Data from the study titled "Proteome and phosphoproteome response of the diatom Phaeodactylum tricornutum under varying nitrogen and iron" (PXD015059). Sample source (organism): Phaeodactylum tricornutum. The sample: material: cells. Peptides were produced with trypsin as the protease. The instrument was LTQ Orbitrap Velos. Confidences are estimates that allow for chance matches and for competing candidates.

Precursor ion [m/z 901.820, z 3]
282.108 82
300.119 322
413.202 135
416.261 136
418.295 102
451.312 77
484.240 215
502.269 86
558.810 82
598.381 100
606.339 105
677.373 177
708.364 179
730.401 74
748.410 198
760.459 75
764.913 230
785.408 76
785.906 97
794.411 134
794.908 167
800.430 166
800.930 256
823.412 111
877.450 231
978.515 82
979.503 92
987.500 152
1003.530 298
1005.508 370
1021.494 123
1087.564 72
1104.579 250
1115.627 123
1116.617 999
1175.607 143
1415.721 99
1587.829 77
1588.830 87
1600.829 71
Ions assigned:
mz,ion
1116.62,b7
1005.51,y9
300.12,internal-PSD
1003.53,b6
1104.58,y10
877.45,y8
484.24,internal-PSDLA
748.41,y7
677.37,y6
794.91,y15(2+) 13C
987.50,y9-H2O
1175.61,y11
416.26,y4
413.20,internal-DLPS
794.41,y15(2+)
606.34,y5
418.30,b1
1415.72,b10
785.91,y15-NH3(2+)
1588.83,y15 13C
282.11,internal-PSD-H2O
1587.83,y15
785.41,y15-H2O(2+)
760.46,b4
1087.56,y10-NH3
Sequence: [+304.2054]-INVEQDLPSDLAVQEAAW[+3.9949]GLAR, probability 90%
Matched intensity: 72%